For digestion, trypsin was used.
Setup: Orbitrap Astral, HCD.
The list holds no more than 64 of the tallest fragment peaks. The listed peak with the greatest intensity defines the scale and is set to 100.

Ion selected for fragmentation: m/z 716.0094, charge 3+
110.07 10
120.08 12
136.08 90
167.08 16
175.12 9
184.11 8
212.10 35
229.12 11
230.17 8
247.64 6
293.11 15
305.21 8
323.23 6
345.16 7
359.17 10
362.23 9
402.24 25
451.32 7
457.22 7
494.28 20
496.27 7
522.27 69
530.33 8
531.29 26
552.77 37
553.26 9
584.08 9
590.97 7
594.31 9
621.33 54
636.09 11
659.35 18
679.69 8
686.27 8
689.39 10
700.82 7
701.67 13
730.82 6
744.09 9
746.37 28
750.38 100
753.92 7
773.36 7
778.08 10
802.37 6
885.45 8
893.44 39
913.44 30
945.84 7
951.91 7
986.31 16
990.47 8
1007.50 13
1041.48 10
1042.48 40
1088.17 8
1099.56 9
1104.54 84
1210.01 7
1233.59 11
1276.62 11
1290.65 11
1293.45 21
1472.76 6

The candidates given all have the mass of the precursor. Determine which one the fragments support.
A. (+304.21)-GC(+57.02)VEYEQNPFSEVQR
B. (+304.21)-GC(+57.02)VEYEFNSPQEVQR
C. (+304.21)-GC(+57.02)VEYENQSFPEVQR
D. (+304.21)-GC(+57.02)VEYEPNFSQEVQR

It is D, (+304.21)-GC(+57.02)VEYEPNFSQEVQR.

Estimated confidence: 0.99
Peak labels:
750.38: b4
136.08: imm(Y)
1104.54: y9
522.27: b2
621.33: b3
1042.48: b6
893.44: y7
552.77: y9^2
212.10: internal PN
913.44: b5
746.37: y6
531.29: y4
402.24: y3
494.28: a2
659.35: y5
293.11: internal EY
1007.50: y8
120.08: imm(F)
229.12: internal VE
1233.59: y10
359.17: internal PNF
175.12: y1
362.23: b1
305.21: cleaved tag
990.47: y8-NH3
184.11: internal PN-CO